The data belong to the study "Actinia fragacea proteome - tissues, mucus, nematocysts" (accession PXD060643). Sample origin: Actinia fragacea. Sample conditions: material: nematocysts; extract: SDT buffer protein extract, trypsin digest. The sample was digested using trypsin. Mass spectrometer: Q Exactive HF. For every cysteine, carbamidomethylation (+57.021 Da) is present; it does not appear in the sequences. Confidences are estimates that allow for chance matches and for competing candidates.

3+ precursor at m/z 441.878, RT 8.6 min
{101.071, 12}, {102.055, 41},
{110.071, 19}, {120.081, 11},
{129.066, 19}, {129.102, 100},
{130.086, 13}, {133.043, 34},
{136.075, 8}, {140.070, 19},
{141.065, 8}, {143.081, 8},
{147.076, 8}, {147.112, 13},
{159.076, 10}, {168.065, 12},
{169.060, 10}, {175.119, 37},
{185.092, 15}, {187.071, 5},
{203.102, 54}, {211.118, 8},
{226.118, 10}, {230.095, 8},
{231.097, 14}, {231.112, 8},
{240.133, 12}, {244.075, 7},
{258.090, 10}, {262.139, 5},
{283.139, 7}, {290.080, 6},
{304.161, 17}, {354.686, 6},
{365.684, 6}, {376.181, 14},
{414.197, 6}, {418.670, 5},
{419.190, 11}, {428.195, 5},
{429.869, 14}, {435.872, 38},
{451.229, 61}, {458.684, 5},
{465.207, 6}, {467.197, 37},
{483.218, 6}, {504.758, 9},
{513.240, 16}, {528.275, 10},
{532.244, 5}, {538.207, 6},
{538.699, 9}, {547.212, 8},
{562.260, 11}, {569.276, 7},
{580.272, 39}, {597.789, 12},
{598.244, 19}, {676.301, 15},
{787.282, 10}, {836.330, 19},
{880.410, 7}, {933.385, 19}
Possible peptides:
1. EGEKGDKEFER | confident, 99%
Modifications: none
Theoretical neutral mass: 1322.6103 Da
Intensity explained: 36%
Bond coverage: 9 of 10
From protein: Alpha-actinin-1-like (LOC116297027, A0A6P8HXB0)
Neutral mass: 1322.612 Da
What each peak is:
102.055	a1
120.081	Imm-F
159.076	a2
169.060	b2-H2O
175.119	y1
187.071	b2
226.118	y3++
304.161	y2
354.686	y5++
428.195	b8-H2O++
435.872	prec-H2O+++
451.229	y3
483.218	b5-H2O
504.758	y8++
562.260	y4-H2O
569.276	y9++
580.272	y4
597.789	y10++
598.244	b6-H2O
880.410	y7
Probable second peptide in the scan: TECPCYHNDK [z=3] - y1 147.112, b2 231.097, y2 262.139, y3 376.181, y4 513.240, y5 676.301, y6 836.330, y7 933.385